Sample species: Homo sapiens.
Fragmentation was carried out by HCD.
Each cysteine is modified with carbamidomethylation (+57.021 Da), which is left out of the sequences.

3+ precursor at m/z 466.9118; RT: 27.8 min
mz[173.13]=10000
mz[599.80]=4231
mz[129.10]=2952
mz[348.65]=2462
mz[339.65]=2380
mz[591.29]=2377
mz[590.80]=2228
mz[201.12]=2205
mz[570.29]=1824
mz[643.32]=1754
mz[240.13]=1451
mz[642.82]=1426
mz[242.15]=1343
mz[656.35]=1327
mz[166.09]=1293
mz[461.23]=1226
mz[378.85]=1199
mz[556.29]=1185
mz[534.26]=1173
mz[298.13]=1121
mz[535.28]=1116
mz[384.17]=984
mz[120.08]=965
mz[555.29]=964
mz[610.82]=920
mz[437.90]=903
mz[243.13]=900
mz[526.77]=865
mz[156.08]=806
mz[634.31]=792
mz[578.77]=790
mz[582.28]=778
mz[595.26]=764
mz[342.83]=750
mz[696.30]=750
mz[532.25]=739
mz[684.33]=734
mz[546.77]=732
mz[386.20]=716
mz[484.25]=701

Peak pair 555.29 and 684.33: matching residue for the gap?
Gap 129.04: glutamate (E), residue mass 129.04.

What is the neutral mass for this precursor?
Multiplying (m/z − 1.00728) by 3 gives a neutral mass of 1397.714 Da.

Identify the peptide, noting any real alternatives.
SLEKEKEASHQL, probability 99%

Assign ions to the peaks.
173.13 → a(2)
201.12 → b(2)
242.15 → y(2)-H2O
243.13 → y(2)-NH3
437.90 → y(11)+++
461.23 → precursor-NH3+++
484.25 → y(4)
526.77 → y(9)-NH3++
535.28 → y(9)++
555.29 → y(5)
570.29 → b(10)++
590.80 → y(10)-H2O++
591.29 → y(10)-NH3++
599.80 → y(10)++
634.31 → b(11)++
656.35 → y(11)++
684.33 → y(6)